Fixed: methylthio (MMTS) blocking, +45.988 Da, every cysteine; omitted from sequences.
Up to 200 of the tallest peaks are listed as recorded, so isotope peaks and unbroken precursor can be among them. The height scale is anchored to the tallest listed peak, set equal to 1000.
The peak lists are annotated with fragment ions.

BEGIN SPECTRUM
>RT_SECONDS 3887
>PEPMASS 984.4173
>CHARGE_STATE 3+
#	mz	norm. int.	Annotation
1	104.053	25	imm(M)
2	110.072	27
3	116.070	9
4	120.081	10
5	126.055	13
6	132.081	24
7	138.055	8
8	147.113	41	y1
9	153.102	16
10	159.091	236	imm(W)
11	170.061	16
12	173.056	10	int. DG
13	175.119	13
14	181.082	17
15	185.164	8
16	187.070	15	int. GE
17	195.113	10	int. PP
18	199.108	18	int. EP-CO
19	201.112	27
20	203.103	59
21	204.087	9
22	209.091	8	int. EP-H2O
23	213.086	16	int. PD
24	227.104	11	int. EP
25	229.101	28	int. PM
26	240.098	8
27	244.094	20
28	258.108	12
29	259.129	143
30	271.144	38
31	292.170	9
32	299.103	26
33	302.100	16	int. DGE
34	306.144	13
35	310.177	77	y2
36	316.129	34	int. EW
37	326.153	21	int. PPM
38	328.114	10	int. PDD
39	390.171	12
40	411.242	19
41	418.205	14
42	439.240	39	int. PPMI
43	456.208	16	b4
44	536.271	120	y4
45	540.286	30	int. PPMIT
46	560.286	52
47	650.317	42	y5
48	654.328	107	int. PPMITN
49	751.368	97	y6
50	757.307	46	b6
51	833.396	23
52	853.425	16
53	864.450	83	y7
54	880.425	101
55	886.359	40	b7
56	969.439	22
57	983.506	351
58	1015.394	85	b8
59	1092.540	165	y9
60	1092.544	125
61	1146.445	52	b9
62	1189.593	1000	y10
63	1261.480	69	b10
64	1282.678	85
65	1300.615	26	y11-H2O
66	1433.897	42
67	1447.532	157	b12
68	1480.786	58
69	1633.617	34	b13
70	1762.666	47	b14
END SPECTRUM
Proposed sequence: KPDDWDEEMDGEWEPPMITNPEYK
Est. probability: 99%
Mods: none
Calculated monoisotopic mass: 2950.2313 Da
Mass error: -0.4 ppm
Bond coverage: 16 of 23
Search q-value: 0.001
Precursor neutral mass: 2950.230 Da
Order not shown by the fragments: K1-D4, W5-D6, G11-E12, P16-M17, P21-E22

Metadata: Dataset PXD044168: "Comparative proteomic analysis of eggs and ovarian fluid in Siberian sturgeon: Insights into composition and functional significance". The sample is from Acipenser baerii. The sample was digested using trypsin. Data were collected on Orbitrap Exploris 480.